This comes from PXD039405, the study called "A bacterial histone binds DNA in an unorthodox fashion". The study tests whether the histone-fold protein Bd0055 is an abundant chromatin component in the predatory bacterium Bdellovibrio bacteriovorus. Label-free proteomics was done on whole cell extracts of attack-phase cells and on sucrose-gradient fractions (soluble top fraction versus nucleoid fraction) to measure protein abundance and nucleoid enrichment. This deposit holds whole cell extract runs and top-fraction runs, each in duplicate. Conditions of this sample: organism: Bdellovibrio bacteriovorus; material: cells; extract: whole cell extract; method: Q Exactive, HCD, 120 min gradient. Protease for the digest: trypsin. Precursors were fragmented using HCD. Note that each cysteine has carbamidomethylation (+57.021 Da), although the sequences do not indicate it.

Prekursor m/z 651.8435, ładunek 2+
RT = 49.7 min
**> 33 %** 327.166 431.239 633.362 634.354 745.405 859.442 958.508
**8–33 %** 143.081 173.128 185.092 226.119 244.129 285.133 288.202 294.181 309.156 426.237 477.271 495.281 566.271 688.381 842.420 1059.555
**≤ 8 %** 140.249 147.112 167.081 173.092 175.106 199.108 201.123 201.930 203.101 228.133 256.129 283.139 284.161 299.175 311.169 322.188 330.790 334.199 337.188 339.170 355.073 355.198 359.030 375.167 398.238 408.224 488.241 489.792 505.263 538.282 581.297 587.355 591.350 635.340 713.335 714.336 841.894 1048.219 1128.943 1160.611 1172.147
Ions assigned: 859.442 (y8) | 327.166 (b4-H2O) | 745.405 (y7) | 431.239 (y3) | 958.508 (y9) | 185.092 (internal TT-H2O) | 294.181 (y2) | 1059.555 (y10) | 143.081 (b2) | 842.420 (y8-NH3) | 173.128 (internal TV-CO) | 226.119 (b3-H2O) | 426.237 (b5-H2O) | 285.133 (internal HF) | 688.381 (y6) | 244.129 (b3) | 203.101 (internal TT) | 147.112 (y1) | 1160.611 (y11) | 505.263 (b11++) | 201.123 (internal TV) | 175.106 (internal TT-CO) | 173.092 (internal AT)
Peptide call: AATTVNGGTVHFK (high)
Molecular formula: C57H91N17O18 | Monoisotopic mass: 1301.6728 Da | Precursor error: -0.3 ppm | Share of listed intensity explained: 60% | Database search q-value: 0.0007 | Precursor neutral mass: 1301.672 Da | Stretches of unproven order: G8-V10